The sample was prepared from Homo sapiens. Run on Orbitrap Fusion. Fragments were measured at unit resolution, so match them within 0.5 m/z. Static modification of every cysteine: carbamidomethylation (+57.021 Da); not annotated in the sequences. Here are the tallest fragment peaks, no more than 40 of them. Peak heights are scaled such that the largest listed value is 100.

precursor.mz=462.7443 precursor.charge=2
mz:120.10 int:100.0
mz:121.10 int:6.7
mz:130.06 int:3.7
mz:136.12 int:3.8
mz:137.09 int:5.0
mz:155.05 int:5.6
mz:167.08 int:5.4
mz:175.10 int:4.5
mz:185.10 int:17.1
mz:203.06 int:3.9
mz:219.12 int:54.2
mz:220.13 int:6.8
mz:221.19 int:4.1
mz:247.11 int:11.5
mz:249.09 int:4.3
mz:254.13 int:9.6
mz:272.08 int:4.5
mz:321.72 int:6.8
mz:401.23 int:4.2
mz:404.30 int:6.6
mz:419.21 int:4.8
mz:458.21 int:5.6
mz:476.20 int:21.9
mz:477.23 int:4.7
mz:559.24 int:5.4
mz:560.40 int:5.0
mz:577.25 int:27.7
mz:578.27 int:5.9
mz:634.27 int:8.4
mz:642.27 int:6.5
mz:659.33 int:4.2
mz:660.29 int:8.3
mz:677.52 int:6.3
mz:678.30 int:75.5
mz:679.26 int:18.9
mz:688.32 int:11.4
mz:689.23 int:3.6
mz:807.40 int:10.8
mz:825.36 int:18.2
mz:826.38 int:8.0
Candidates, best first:
1) VFTTGFSR[Label:13C(6)15N(4)], probability 99%
Chemical formula: C36[13C]6H63N7[15N]4O12; Monoisotopic mass: 923.4740 Da; Neutral mass: 923.474 Da
Assignments: 120.10 imm. F; 678.30 y6; 219.12 a2; 577.25 y5; 476.20 y4; 679.26 y6 iso1; 825.36 y7; 185.10 y1; 247.11 b2; 807.40 y7-H2O; 254.13 y2-H2O; 660.29 y6-H2O; 826.38 y7 iso1; 578.27 y5 iso1; 458.21 y4-H2O; 559.24 y5-H2O; 167.08 y1-H2O; 419.21 y3; 477.23 y4 iso1; 272.08 y2; 401.23 y3-H2O